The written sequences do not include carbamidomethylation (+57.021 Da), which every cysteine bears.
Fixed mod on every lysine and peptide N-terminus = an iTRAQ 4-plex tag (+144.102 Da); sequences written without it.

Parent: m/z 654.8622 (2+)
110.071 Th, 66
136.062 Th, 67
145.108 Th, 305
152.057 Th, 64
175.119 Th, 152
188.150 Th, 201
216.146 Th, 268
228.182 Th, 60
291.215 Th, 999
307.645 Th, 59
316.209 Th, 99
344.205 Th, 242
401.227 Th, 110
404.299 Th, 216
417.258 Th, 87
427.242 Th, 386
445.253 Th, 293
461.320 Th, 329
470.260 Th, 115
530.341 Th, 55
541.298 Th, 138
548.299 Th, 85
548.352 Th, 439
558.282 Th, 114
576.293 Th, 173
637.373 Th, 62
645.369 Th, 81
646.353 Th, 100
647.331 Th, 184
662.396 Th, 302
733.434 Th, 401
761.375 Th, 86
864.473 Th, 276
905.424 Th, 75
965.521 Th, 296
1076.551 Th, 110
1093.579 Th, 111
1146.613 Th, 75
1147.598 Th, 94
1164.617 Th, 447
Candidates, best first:
* AQTMANSGIK 99%
Modifications: only the fixed ones
Theoretical neutral mass: 1307.7111 Da
Intensity explained: 81%
Bond coverage: 9 of 9
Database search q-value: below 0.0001
Source protein: Aminoacyl tRNA synthase complex-interacting multifunctional protein 1 (Aimp1, P31230)
Neutral mass: 1307.710 Da
Peaks accounted for:
291.215	y1
548.352	y4
733.434	y6
427.242	b3-H2O
461.320	y3
145.108	tag ion
662.396	y5
965.521	y8
445.253	b3
864.473	y7
216.146	b1
344.205	b2
404.299	y2
188.150	a1
647.331	b5
576.293	b4
558.282	b4-H2O
1093.579	y9
1076.551	y9-NH3
646.353	precursor-NH3++
316.209	a2
417.258	a3
761.375	b6
548.299	a4
645.369	y5-NH3
905.424	b8
530.341	y4-H2O

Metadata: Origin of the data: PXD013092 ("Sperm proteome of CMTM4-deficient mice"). The sample was sourced from Mus musculus. Sample conditions: material: sperm; itraq mix: Cmtm4 knockout and wild type. Protease: trypsin. The data come from Q Exactive.